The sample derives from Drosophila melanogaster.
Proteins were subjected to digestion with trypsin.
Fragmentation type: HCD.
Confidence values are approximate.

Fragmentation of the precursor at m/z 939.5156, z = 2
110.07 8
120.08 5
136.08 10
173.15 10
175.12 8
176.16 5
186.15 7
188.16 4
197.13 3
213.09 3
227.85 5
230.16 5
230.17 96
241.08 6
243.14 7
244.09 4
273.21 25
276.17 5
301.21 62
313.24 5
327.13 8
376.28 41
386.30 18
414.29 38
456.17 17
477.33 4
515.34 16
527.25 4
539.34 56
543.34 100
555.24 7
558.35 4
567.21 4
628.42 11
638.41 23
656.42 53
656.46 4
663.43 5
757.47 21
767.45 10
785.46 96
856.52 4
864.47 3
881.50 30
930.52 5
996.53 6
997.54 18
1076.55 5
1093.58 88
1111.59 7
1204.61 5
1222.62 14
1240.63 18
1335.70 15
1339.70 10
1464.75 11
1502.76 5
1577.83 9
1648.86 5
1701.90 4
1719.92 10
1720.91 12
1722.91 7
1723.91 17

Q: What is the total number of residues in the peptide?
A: It contains 12 residues.

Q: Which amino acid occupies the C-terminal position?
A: The residue is lysine (K).

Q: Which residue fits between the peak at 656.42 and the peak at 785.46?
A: Gap 129.04: glutamate (E), residue mass 129.04.

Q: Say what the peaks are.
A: y1 = 376.28; y2 = 539.34; y3 = 638.41; y4 = 767.45; y5 = 881.50; y6 = 996.53; y7 = 1093.58; y8 = 1222.62; y9 = 1335.70; y10 = 1464.75; y11 = 1577.83; b1 = 301.21; b2 = 414.29; b3 = 543.34; b4 = 656.42; b5 = 785.46; b7 = 997.54; b8 = 1111.59; b9 = 1240.63; b10 = 1339.70; b11 = 1502.76; y5-NH3 = 864.47; y7-NH3 = 1076.55; y8-H2O = 1204.61; a1 = 273.21; a2 = 386.30; a3 = 515.34; a4 = 628.42; a5 = 757.47; precursor-H2O++ = 930.52; internal-PD = 213.09; internal-IE = 243.14; internal-NE = 244.09; internal-PDN = 327.13; internal-EPDN = 456.17; internal-PDNEV = 555.24; immonium Y = 136.08; cleaved tag = 230.17

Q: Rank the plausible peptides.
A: (+229.16)-AIELEPDNEVYK(+229.16), firm

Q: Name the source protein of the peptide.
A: LD24721p (Sgt, Q9VJD4), residues 210 to 221.

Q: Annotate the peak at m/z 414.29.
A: The ion b2 accounts for m/z 414.29: the first 2 residues (AI), charge 1+.

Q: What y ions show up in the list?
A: y1, y2, y3, y4, y5, y6, y7, y8, y9, y10 and y11.